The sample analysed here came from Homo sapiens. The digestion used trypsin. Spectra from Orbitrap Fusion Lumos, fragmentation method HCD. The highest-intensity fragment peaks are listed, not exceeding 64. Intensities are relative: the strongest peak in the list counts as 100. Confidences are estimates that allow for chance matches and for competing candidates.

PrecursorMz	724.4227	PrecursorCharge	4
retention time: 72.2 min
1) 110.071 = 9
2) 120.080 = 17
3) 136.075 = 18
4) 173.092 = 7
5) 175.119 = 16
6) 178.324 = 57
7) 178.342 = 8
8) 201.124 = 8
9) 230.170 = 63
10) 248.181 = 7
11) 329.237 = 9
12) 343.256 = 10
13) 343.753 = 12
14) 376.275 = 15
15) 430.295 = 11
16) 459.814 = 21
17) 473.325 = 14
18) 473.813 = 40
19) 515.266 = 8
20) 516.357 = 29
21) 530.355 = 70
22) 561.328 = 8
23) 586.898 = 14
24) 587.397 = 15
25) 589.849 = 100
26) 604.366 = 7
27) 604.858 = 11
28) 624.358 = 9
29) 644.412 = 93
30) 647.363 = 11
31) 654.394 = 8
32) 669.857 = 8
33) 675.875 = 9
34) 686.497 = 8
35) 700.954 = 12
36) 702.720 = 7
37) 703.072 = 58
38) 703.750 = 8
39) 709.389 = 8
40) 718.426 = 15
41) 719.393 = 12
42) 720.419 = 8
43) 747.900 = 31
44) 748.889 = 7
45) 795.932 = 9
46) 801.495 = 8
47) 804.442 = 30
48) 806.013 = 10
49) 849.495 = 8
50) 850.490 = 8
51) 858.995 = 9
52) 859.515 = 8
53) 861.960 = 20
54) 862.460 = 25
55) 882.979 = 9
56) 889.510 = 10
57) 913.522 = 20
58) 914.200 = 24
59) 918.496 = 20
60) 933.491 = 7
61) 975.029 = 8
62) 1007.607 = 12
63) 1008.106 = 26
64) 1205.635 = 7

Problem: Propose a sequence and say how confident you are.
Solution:
1) [TMT6plex]-VK[TMT6plex]PYIIDLGSGN[Deamidated]GTFLNNK[TMT6plex]R - 98%

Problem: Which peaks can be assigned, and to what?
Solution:
175.119	y1
561.328	y7(2+)
589.849	y8(2+)
647.363	y9(2+)
675.875	y10(2+)
719.393	y11(2+)
747.900	y12(2+)
804.442	y13(2+)
861.960	y14(2+)
918.496	y15(2+)
975.029	y16(2+)
329.237	b1
686.497	b2
343.753	b2(2+)
473.813	b4(2+)
530.355	b5(2+)
586.898	b6(2+)
644.412	b7(2+)
700.954	b8(2+)
801.495	b11(2+)
858.995	b12(2+)
795.932	y13-17(2+)
850.490	b12-17(2+)
120.080	imm F
136.075	imm Y
230.170	tag ion
587.397	b6(2+) isotope
862.460	y14(2+) isotope

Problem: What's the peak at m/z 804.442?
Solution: Ion y13(2+) is the peak at m/z 804.442: the last 13 residues (LGSGNGTFLNNKR), charge 2+.

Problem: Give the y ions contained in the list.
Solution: y1, y7, y8, y9, y10, y11, y12, y13, y14, y15 and y16.